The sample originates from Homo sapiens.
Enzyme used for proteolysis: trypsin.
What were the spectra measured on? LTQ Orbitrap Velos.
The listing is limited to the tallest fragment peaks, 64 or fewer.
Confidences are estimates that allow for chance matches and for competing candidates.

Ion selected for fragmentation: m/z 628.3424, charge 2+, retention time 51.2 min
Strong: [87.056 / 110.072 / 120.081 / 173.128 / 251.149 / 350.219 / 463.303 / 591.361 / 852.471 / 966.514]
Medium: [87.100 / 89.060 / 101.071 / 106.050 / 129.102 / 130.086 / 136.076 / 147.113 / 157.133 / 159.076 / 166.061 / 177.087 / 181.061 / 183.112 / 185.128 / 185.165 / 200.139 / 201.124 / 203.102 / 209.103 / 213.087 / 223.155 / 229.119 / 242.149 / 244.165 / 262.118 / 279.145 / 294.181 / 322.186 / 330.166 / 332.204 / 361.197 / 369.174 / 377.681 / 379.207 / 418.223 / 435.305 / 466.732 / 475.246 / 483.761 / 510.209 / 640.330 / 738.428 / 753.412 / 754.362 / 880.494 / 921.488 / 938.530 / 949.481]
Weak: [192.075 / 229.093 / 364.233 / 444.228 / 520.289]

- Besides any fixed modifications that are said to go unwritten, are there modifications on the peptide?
  No, nothing to report.

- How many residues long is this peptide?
  Number of residues: 11.

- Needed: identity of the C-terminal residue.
  Serine (S).

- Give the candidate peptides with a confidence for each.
  - VIHLQFNNIAS | confident

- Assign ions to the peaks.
  immonium N: 87.056
immonium Q: 101.071
y1: 106.050
immonium H: 110.072
immonium F: 120.081
int IA-CO: 157.133
y2-H2O: 159.076
y2: 177.087
int IA: 185.128
a2: 185.165
int IH-CO: 223.155
int NN: 229.093
int LQ: 242.149
int IH: 251.149
int FN: 262.118
b3-H2O: 332.204
b3: 350.219
int IHL: 364.233
int HLQ: 379.207
b7-NH3++: 418.223
a4: 435.305
b4: 463.303
b8-NH3++: 475.246
b8++: 483.761
b5: 591.361
b6: 738.428
b7: 852.471
b8-NH3: 949.481
b8: 966.514

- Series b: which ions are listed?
  b3, b4, b5, b6, b7 and b8.

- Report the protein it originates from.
  Mimecan (OGN, P20774), residues 238 to 248.